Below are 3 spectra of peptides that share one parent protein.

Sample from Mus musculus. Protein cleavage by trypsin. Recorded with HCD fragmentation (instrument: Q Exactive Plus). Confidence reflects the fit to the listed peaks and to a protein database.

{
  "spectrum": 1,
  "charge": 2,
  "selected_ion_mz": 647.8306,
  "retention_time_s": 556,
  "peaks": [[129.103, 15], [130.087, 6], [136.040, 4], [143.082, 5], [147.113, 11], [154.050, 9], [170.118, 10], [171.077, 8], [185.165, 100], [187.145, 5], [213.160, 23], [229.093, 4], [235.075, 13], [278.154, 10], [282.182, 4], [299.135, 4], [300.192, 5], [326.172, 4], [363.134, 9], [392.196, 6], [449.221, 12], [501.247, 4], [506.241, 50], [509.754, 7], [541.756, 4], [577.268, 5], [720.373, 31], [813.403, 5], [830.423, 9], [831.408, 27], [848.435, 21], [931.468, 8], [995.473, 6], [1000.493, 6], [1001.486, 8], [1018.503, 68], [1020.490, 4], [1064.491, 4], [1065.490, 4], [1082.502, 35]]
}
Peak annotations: 147.113 (y1 +K), 278.154 (y2 +M), 392.196 (y3 +N), 449.221 (y4 +G), 506.241 (y5 +G), 720.373 (y6 +K(hib)), 848.435 (y7 +Q), 995.473 (y8 +M(ox)), 1082.502 (y9 +S), 541.756 (y9++), 213.160 (b2 +VI), 300.192 (b3 +S), 129.103 (y1-H2O), 130.087 (y1-NH3), 831.408 (y7-NH3), 931.468 (y8-CH4SO), 1018.503 (y9-CH4SO), 1064.491 (y9-H2O), 509.754 (y9-CH4SO++), 282.182 (b3-H2O), 185.165 (a2), 229.093 (internal-GGN), 235.075 (internal-SM(ox)), 363.134 (internal-SM(ox)Q), 577.268 (internal-SM(ox)QK(hib)), 1065.490 (y9-H2O iso1)
Interpretation: VISM(ox)QK(hib)GGNMK
Confidence in the match: 90%

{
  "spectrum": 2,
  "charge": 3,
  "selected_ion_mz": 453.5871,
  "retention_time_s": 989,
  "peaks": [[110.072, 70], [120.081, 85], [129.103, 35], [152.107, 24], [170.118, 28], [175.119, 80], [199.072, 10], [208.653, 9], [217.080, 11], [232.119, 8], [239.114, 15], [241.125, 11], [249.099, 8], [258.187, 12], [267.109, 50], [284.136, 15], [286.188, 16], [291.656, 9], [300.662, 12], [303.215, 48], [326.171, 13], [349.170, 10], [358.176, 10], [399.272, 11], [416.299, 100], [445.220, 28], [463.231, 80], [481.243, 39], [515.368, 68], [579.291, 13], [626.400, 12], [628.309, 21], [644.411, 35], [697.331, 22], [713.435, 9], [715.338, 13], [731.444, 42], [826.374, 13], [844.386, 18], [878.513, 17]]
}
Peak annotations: 175.119 (y1 +R), 303.215 (y2 +K), 416.299 (y3 +L), 208.653 (y3++), 515.368 (y4 +V), 258.187 (y4++), 644.411 (y5 +E), 731.444 (y6 +S), 878.513 (y7 +F), 267.109 (b2 +HE), 481.243 (b3 +K(hib)), 241.125 (b3++), 628.309 (b4 +F), 715.338 (b5 +S), 358.176 (b5++), 844.386 (b6 +E), 286.188 (y2-NH3), 399.272 (y3-NH3), 626.400 (y5-H2O), 713.435 (y6-H2O), 249.099 (b2-H2O), 463.231 (b3-H2O), 232.119 (b3-H2O++), 697.331 (b5-H2O), 349.170 (b5-H2O++), 826.374 (b6-H2O), 239.114 (a2), 110.072 (immonium H), 120.081 (immonium F)
Interpretation: HEK(hib)FSEVLKR
Confidence in the match: 90%

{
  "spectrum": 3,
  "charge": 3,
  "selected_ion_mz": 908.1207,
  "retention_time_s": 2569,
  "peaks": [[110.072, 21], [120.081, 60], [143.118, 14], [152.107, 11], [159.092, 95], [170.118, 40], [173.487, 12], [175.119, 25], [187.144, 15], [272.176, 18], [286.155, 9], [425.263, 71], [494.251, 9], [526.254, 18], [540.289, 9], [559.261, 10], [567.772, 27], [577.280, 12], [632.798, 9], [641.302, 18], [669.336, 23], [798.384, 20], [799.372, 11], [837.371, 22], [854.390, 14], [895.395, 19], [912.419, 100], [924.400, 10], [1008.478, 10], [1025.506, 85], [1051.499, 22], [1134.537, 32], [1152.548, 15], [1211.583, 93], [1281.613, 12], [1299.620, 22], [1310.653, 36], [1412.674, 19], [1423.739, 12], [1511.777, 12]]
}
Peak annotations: 175.119 (y1 +R), 425.263 (y3 +HL), 540.289 (y4 +D), 669.336 (y5 +E), 798.384 (y6 +E), 912.419 (y7 +N), 1025.506 (y8 +I), 1211.583 (y9 +W), 1310.653 (y10 +V), 1423.739 (y11 +L), 494.251 (b4), 837.371 (b7 +NDN), 1051.499 (b8 +K(hib)), 526.254 (b8++), 1152.548 (b9 +T), 1299.620 (b10 +F), 1511.777 (b12 +LV), 895.395 (y7-NH3), 1008.478 (y8-NH3), 1134.537 (b9-H2O), 567.772 (b9-H2O++), 1281.613 (b10-H2O), 641.302 (b10-H2O++), 143.118 (a2), 286.155 (internal-VW), 110.072 (immonium H), 120.081 (immonium F), 159.092 (immonium W)
Interpretation: GIWHNDNK(hib)TFLVWINEEDHLR
Confidence in the match: 90%

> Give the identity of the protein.
Creatine kinase B-type (Ckb, Q04447).

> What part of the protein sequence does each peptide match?
GIWHNDNKTFLVWINEEDHLR (216-236), VISMQKGGNMK (237-247), HEKFSEVLKR (305-314).

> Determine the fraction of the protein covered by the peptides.
Sequence coverage: 42/381 residues, 11%.